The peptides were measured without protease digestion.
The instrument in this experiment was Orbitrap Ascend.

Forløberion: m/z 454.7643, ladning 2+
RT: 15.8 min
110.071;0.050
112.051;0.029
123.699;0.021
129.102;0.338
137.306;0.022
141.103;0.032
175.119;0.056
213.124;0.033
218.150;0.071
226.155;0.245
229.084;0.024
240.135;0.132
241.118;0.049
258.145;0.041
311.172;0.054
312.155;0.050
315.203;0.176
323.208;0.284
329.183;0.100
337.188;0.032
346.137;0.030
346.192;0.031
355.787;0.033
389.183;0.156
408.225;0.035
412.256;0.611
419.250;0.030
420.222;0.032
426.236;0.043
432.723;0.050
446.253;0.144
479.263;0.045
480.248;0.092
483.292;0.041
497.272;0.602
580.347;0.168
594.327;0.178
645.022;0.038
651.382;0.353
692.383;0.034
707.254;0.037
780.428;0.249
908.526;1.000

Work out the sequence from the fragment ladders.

With a charge of 2+, the precursor at m/z 454.7643 amounts to 907.514 Da as a neutral molecule.

y ions, from the C-terminus, starting at water plus a proton (19.018):
y2 218.150: +199.132 = a gap consistent with A + K
y3 315.203: +97.053 = P
y4 412.256: +97.053 = P
y5 483.292: +71.036 = A
y6 580.347: +97.055 = P
y7 651.382: +71.035 = A
y8 780.428: +129.046 = E
From the last y ion to the intact peptide (MH+): 128.09 = K

b ions, from the N-terminus, starting at a proton (1.007):
b2 258.145: +257.138 = a gap consistent with E + K, or R + T
b3 329.183: +71.038 = A
b4 426.236: +97.053 = P
b5 497.272: +71.036 = A
b6 594.327: +97.055 = P
Subtracting water and the last b ion from MH+: 296.18 = unidentified residues

From these steps alone: KEAPAPP[199.132 Da].

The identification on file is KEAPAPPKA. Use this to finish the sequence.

199.132 = KA (calculated 199.132)
The whole peptide comes to 907.513 Da, against 907.514 measured.

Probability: 0.99
Annotation:
y2 218.150
int. PK 226.155
b2-H2O 240.135
b2-NH3 241.118
b2 258.145
b3-H2O 311.172
b3-NH3 312.155
y3 315.203
int. PPK 323.208
b3 329.183
b7-H2O²⁺ 337.188
b7²⁺ 346.192
b4-H2O 408.225
y4 412.256
b4 426.236
precursor-NH3²⁺ 446.253
b5-H2O 479.263
b5-NH3 480.248
y5 483.292
b5 497.272
y6 580.347
b6 594.327
y7 651.382
y8 780.428
precursor 908.526